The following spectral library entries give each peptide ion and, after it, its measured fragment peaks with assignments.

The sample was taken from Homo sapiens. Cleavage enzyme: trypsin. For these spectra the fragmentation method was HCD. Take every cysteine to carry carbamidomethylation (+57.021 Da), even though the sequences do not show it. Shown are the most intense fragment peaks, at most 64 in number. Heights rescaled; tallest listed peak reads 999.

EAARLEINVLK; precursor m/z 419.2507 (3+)
102.056 317 a1
103.021 27
112.087 62 immonium R-NH3
115.087 24
129.103 202 y1-H2O
130.050 122
130.086 130 y1-NH3
134.993 24
147.113 266 y1
149.024 369
155.082 181
167.034 19
167.557 25
173.092 30 a2
173.129 75
176.020 21
183.077 82 b2-H2O
185.104 18
186.124 125 int. NV-CO
197.129 74
205.611 125 b4-H2O++
210.025 79
214.119 100 int. NV
215.139 29 int. LE-CO
226.119 64
228.135 116 int. IN
228.145 21 int. AR
242.186 22 y2-H2O
243.135 25 int. LE
254.114 24 b3-H2O
260.197 377 y2
285.186 18 y5-NH3++
304.277 92
326.674 18 b6-H2O++
327.203 193 int. INV
331.399 18
339.168 26
353.181 20
359.265 137 y3
371.237 18
399.233 24 int. RLE
410.215 910 b4-H2O
456.282 98 y4-NH3
470.273 26 int. ARLE
473.309 476 y4
484.276 26
492.813 96 y8++
495.305 217
496.214 18
510.811 18
519.328 26 y9-H2O++
523.300 720 b5-H2O
528.333 201 y9++
563.850 83 y10++
586.393 440 y5
624.346 102
652.342 999 b6-H2O
697.421 103 y6-H2O
715.433 86 y6
720.397 30
747.410 22
765.423 100 b7-H2O
796.469 26
879.467 63 b8-H2O
Chance of being right: 99%

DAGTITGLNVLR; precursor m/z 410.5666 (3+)
120.080 33
129.102 56
130.086 38
131.081 22
141.066 43
141.102 50
143.118 49
147.113 95
156.102 47
157.133 39
158.092 24 y1-NH3
159.076 301 a2
171.112 24
175.119 141 y1
183.113 51
185.129 19
186.124 40
187.071 134 b2
187.144 56
201.123 999
214.118 30
215.139 35
215.618 34
219.112 32
226.155 17
228.133 17
229.118 156
230.117 18
233.165 36
234.133 52
242.186 17
244.092 39 b3
254.150 44
260.196 109
261.159 95
271.134 36
271.175 41 y2-NH3
288.203 168 y2
296.197 18
327.129 121 b4-H2O
331.234 100
332.197 231
345.140 56 b4
387.271 126 y3
412.218 28
417.285 33
440.212 34 b5-H2O
445.282 21
467.190 48
478.302 224
484.287 82 y4-NH3
485.198 21
501.314 410 y4
512.284 48
580.267 34
591.386 445
598.285 37 b7-H2O
614.397 55 y5
635.375 31
654.394 44 y6-NH3
671.419 194 y6
706.412 40
755.440 17 y7-NH3
772.467 127 y7
Chance of being right: 99%

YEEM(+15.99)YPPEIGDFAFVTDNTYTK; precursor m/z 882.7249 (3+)
103.054 38
104.049 48
120.081 999 immonium F
121.076 126
129.102 49 y1-H2O
133.060 50
133.076 270
133.085 32
136.076 131 immonium Y
147.112 91 y1
173.056 30 int. GD
187.144 32
191.118 30 int. FA-CO
201.123 30 int. VT
219.112 36 int. FA
219.148 41 int. FV-CO
235.107 30 int. DF-CO
247.143 44 int. FV
248.160 127 y2
252.133 36
263.103 32 int. DF
265.118 35 a2
274.119 32
286.139 49 int. IGD
293.113 44 b2
320.123 42 int. GDF
324.155 113 int. PPE
388.116 86
391.159 53 int. GDFA
409.243 35
411.224 98 y3
437.241 45 int. PPEI
474.166 30
515.280 43
520.215 29
569.191 141 b4
609.288 378 y5-NH3
626.307 96 y5
668.245 81
704.257 126 a5
714.233 32 b5-H2O
728.358 47
730.344 30
732.255 261 b5
741.342 213 y6
756.355 33
757.346 32
824.357 41
827.380 93
842.387 542 y7
884.430 111
901.383 31
923.442 35 y8-H2O
941.458 302 y8
957.954 120 y17++
1055.391 141 b8
1088.529 279 y9
1119.571 31
1159.555 122 y10
1168.471 36 b9
1314.770 30
1340.522 51 b11
1587.756 28
2556.859 31
Chance of being right: 99%